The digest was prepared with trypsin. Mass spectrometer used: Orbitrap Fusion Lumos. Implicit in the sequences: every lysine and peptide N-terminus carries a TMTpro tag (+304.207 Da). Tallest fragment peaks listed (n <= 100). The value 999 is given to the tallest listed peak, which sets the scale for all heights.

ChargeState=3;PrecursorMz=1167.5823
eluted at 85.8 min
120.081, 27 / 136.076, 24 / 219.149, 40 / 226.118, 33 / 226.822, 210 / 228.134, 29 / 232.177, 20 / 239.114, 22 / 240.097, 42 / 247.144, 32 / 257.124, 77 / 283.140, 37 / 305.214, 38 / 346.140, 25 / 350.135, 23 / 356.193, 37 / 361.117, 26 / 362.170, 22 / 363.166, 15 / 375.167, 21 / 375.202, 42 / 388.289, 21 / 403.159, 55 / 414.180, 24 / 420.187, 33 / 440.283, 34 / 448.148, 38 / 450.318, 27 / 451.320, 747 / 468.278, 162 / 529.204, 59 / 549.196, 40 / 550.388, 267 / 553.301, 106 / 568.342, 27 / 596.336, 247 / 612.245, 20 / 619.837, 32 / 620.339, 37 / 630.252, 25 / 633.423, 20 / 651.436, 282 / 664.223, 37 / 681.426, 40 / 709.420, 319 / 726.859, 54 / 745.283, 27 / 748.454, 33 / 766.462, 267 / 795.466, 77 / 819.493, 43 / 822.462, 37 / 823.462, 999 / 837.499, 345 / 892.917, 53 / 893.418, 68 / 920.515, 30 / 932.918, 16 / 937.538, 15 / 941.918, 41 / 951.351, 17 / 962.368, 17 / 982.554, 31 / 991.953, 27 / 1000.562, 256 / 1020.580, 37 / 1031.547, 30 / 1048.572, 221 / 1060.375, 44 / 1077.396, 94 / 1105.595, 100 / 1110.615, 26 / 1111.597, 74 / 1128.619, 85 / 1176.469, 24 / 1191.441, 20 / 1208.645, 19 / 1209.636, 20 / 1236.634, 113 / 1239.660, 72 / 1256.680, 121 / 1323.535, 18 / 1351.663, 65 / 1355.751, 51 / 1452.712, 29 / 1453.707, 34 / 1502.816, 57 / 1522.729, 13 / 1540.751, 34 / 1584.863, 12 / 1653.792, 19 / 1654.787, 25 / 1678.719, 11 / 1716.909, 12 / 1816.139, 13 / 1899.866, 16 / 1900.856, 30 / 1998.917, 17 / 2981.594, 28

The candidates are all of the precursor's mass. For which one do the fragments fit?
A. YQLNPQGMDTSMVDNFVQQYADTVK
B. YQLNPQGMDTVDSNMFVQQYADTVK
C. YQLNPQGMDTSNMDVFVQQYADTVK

C: YQLNPQGMDTSNMDVFVQQYADTVK. b and y ions matched: 21 for A, 21 for B and 24 for C.

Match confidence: 99%
Fragment matches:
823.462	b4
451.320	y1
837.499	y5
709.420	b3
651.436	y3
550.388	y2
766.462	y4
1000.562	y6
596.336	b2
1048.572	b6
468.278	b1
1256.680	y8
1236.634	b8
1105.595	b7
1128.619	y7
795.466	a4
257.124	int. QQ
1111.597	y7-NH3
1239.660	y8-NH3
1351.663	b9
529.204	int. PQGMD
1502.816	y10
1355.751	y9
819.493	y5-H2O
375.202	int. FVQ
681.426	a3
219.149	int. VF-CO
305.214	cleaved tag
448.148	int. SNMD
620.339	y8-H2O²⁺ isotope
1020.580	a6
356.193	int. QLN
283.140	int. PQG
440.283	a1
1453.707	b10 isotope
420.187	int. QQY
748.454	y4-H2O
226.118	int. PQ
619.837	y8-H2O²⁺
247.144	int. VF
982.554	y6-H2O
920.515	b5
1900.856	b14 isotope
1031.547	b6-NH3
228.134	int. LN
1452.712	b10
120.081	immonium F
568.342	a2
361.117	int. NMD
1110.615	y7-H2O
346.140	int. MDV
1654.787	b12 isotope
630.252	int. PQGMDT
414.180	int. PQGM
136.076	immonium Y
350.135	int. YAD
362.170	int. DVF
633.423	y3-H2O
1653.792	b12
1208.645	a8
1998.917	b15
1899.866	b14
363.166	int. QYA
1584.863	y11-NH3
1716.909	y12